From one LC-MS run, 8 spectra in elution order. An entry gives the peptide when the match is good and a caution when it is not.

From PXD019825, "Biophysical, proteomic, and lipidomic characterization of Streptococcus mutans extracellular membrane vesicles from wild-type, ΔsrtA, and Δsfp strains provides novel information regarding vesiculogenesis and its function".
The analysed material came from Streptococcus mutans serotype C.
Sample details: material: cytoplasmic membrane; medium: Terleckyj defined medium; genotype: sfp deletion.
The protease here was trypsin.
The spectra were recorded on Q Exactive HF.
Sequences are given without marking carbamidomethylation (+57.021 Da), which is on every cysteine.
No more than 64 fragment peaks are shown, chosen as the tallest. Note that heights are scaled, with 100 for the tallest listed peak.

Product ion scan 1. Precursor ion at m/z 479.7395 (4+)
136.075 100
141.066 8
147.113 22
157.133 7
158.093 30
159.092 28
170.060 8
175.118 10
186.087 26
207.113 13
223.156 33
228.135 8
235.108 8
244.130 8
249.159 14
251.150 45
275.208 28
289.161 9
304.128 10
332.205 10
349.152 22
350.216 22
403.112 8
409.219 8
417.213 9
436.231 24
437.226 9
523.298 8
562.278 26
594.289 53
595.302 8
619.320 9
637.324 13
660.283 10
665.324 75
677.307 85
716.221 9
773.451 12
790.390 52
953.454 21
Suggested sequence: HIVEDALNAYIN[Deamidated]GDDKK
Match confidence: very high, 98%
Peak identities:
y1	147.113
y2	275.208
y5	562.278
y6	677.307
y7	790.390
y8	953.454
b2	251.150
b3	350.216
b5	594.289
b6	665.324
y4-H2O 2+	244.130
y6-NH3	660.283
b3-H2O	332.205
a2	223.156
a6	637.324
internal NA-CO	158.093
internal NA	186.087
internal AY-CO	207.113
internal LN	228.135
internal AY	235.108
internal NAY	349.152
imm. Y	136.075

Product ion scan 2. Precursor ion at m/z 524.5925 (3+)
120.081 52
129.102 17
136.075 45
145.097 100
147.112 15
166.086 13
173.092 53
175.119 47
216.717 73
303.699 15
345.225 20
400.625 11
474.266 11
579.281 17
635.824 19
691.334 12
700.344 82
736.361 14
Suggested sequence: TAEIINYAAEEGLR plus a sodium ion in place of a proton (+21.982 Da), site not determined
Match confidence: low, 40%
Peak identities:
y1	175.119
y3	345.225
y4	474.266
y10 2+	579.281
y11 2+	635.824
y12 2+	700.344
b2	173.092
y12-H2O 2+	691.334
a2	145.097
imm. Y	136.075

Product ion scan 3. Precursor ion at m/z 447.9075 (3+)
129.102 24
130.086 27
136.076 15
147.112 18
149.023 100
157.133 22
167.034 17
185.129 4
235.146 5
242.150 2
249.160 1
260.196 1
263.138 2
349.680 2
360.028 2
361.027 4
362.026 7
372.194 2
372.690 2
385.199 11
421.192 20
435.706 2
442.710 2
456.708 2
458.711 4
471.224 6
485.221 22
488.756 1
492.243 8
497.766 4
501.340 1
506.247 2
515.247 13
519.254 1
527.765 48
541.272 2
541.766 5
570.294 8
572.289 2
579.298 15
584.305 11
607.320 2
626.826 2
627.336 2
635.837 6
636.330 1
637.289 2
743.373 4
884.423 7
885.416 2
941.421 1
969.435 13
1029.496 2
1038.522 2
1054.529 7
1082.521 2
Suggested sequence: ALYVLQDAGLIK + a calcium ion in place of two protons (+37.947 Da) (site open)
Match confidence: high, 90%
Peak identities:
y1	147.112
y2	260.196
y5	501.340
y9 2+	497.766
y10 2+	579.298
y11 2+	635.837
b2	185.129
b9	969.435
b10	1082.521
y1-H2O	129.102
y1-NH3	130.086
y6-NH3	637.289
y9-H2O 2+	488.756
y10-H2O 2+	570.294
a2	157.133
a10	1054.529
internal AGL	242.150
imm. Y	136.076

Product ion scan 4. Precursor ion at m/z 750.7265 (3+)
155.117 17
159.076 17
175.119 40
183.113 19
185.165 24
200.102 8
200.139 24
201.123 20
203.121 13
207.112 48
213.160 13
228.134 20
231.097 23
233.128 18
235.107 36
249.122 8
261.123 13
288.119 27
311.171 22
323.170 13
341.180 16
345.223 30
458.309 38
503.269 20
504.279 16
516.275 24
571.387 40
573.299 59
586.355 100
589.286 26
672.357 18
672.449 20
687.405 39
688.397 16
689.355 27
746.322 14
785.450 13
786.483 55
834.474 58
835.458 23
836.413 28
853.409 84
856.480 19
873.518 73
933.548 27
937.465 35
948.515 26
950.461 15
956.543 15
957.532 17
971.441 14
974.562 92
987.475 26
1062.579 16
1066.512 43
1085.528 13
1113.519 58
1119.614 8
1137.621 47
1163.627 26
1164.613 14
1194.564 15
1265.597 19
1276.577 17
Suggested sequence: TGEVSSNALGAVTEVFTPGSVVK at M+1
Match confidence: high, 90%
Peak identities:
y6	586.355
y7	687.405
y8	834.474
y9	933.548
y10	1062.579
y11	1163.627
b2	159.076
b3	288.119
b8	746.322
b11	987.475
Likely also present: KIFDFSDPYYTSNTLLAVR, 3+, precursor 750.72. Ions: y1 175.119, y3 345.223, y4 458.309, b4 504.279, y5 571.387, y7 786.483, b7 853.409, y8 873.518, b8 950.461, y9 974.562, b9 1113.519, y10 1137.621

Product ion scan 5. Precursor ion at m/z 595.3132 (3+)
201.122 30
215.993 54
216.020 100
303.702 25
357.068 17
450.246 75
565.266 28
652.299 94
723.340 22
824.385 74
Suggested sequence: IASLFTEVVTASN[Deamidated]GFAR
Match confidence: high, 90%
Peak identities:
y4	450.246
y5	565.266
y6	652.299
y7	723.340
y8	824.385
internal SL	201.122

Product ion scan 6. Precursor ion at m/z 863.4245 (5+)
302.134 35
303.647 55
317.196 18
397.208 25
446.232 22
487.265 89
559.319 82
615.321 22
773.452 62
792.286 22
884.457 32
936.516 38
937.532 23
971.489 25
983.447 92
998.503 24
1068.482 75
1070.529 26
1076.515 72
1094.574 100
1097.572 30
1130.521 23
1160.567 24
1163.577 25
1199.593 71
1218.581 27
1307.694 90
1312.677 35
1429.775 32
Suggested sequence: ADAIVHYAAESHNDNSLKDPSPFIYTNFVGTYTLLEAAR at M+2
Match confidence: very low, 20%
Other contenders: ADAIVHYAAESHNDNSLKDPSPFIYTN[Deamidated]FVGTYTLLEAAR at M+1 (very low, 15%); ADAIVHYAAESHN[Deamidated]DNSLKDPSPFIYTNFVGTYTLLEAAR at M+1 (very low, 10%); ADAIVHYAAESHNDN[Deamidated]SLKDPSPFIYTNFVGTYTLLEAAR at M+1 (very low, 10%)
A deamidated peptide is hard to tell from a heavier isotope of the unmodified one.
Peak identities, assuming the first:
y3	317.196
y4	446.232
y5	559.319
y7	773.452
y8	936.516
y10	1094.574

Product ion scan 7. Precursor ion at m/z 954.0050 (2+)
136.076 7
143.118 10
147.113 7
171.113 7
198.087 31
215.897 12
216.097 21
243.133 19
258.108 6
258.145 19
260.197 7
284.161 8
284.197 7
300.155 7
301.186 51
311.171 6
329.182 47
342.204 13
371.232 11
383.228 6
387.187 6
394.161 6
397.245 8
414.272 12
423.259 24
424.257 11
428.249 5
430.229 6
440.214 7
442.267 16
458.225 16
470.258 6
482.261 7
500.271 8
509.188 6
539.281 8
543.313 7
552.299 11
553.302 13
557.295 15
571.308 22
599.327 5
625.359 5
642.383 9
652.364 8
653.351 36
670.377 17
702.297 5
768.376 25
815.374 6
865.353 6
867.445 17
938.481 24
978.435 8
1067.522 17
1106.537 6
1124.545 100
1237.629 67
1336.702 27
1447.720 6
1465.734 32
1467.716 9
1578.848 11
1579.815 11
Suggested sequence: no confident match

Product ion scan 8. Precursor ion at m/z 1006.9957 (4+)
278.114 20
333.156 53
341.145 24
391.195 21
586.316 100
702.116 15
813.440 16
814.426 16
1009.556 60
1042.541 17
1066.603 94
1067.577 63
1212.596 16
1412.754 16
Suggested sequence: NYLGADFLEPANEEEAREIFSASFGSLGPVNLPENVK at M+1
Match confidence: low, 50%
Peak identities:
y5	586.316
y7	813.440
y9	1009.556
b2	278.114
b3	391.195
internal PEN	341.145